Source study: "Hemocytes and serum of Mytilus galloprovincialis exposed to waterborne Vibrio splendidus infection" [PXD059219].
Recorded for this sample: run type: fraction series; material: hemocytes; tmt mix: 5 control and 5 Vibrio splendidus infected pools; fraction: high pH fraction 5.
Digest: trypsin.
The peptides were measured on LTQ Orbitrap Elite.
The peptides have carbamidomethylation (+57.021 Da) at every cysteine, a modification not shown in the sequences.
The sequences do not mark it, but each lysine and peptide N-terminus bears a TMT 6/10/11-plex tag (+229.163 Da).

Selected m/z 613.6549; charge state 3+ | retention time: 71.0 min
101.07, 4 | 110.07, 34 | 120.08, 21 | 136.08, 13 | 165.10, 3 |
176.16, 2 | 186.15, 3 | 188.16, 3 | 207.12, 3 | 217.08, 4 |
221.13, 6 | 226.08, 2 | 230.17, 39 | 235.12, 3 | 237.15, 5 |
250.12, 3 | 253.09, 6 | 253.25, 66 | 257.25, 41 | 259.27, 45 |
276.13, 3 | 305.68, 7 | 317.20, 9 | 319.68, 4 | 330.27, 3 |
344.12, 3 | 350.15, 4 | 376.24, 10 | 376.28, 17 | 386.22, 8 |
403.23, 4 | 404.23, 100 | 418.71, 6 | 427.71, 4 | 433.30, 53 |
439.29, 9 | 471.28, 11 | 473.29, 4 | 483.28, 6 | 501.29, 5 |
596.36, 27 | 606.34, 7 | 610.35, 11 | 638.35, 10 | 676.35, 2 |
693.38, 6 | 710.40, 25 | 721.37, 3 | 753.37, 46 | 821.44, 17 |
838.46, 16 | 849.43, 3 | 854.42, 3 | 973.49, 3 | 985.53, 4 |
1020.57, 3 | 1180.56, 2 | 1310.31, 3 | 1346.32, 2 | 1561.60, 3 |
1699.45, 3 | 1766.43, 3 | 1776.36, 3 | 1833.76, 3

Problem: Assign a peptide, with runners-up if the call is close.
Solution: SSPHDTFQNYGK (firm, 99%)

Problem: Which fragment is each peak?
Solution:
- immonium Q, 101.07
- immonium H, 110.07
- immonium F, 120.08
- immonium Y, 136.08
- int(PH-CO), 207.12
- int(DT), 217.08
- cleaved tag, 230.17
- int(PH), 235.12
- int(HD), 253.09
- int(FQ), 276.13
- b1, 317.20
- b4^2, 319.68
- int(PHD), 350.15
- a2, 376.24
- y1, 376.28
- b2-H2O, 386.22
- b2, 404.23
- b6-H2O^2, 418.71
- b6^2, 427.71
- y2, 433.30
- a3, 473.29
- b3-H2O, 483.28
- b3, 501.29
- y3, 596.36
- a4, 610.35
- b4, 638.35
- y4-NH3, 693.38
- y4, 710.40
- b5, 753.37
- y5-NH3, 821.44
- y5, 838.46
- b6, 854.42
- y6, 985.53